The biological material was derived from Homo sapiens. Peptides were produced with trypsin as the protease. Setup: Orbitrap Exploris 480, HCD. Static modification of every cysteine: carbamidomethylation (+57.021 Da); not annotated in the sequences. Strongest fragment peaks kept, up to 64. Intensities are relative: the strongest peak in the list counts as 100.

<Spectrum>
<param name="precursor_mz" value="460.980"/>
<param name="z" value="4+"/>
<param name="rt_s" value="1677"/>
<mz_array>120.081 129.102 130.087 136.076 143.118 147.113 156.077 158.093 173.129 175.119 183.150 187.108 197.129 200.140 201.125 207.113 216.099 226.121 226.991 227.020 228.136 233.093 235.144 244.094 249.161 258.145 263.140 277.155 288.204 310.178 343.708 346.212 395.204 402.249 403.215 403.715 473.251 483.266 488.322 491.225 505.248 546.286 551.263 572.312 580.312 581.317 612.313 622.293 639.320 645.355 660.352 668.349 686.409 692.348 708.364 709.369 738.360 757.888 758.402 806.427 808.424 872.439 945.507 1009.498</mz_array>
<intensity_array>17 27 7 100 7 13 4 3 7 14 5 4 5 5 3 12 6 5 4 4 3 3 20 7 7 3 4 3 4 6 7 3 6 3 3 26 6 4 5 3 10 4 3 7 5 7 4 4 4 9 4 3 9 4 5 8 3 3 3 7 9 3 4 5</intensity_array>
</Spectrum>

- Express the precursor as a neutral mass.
  Computed: 1839.891 Da. Method: (m/z − 1.00728) × 4.

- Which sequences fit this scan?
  {"VYNENLVHM(ox)IEHAQK": "99%"}

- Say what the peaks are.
    129.102 y1-H2O
  130.087 y1-NH3
  136.076 immonium Y
  147.113 y1
  235.144 a2
  258.145 y2-NH3
  263.140 b2
  346.212 y3
  473.251 y8-CH4SO++
  483.266 y4
  505.248 y8++
  612.313 y5
  668.349 y11++
  708.364 y6-NH3
  872.439 y7
  1009.498 y8

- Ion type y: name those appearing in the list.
  y1, y3, y4, y5, y7, y8 and y11.